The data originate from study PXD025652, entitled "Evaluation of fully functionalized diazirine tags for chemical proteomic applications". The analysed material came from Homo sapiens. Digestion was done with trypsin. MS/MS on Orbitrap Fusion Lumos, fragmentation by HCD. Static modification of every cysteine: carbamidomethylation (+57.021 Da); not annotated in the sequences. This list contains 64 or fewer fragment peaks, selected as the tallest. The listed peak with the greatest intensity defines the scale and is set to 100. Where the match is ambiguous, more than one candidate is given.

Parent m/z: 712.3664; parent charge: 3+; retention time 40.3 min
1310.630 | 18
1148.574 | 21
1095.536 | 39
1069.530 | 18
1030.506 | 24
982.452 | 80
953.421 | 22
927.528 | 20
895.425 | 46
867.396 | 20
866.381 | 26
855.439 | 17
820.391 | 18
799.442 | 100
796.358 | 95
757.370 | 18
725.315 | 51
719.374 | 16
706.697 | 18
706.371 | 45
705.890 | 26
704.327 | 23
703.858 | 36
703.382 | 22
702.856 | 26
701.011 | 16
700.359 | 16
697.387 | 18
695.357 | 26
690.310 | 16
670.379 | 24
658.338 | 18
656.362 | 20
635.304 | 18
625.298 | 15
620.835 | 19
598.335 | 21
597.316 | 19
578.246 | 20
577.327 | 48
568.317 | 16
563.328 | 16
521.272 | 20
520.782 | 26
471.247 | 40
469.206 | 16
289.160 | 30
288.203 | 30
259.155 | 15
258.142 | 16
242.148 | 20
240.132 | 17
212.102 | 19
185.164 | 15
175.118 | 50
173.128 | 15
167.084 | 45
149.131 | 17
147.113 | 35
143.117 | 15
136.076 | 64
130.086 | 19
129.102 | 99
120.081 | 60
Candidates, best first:
#1 RFVGHTKDVLSVAFSSDNR 0.99
PTMs: none
Elemental formula: C93H147N29O29
Error: -6.8 ppm
Backbone bonds with an ion: 11 of 18
Protein match: Small ribosomal subunit protein RACK1 (RACK1, P63244)
Position in protein: 100-118
Taxon: Homo sapiens
Residues whose order the peaks leave open: R1-H5, K7-D8, S15-D17
Marked peaks: 120.081 (Imm-F); 175.118 (y1); 240.132 (int. SVA-18); 258.142 (int. SVA); 289.160 (y2); 471.247 (b8(2+)); 520.782 (b9(2+)); 568.317 (b10-18(2+)); 577.327 (b10(2+)); 578.246 (y5); 597.316 (b5); 620.835 (b11(2+)); 670.379 (b12(2+)); 697.387 (b13-17(2+)); 705.890 (b13(2+)); 706.371 (p-18(3+)); 706.697 (p-17(3+)); 719.374 (y13(2+)); 725.315 (y6); 796.358 (y7); 895.425 (y8); 982.452 (y9); 1095.536 (y10)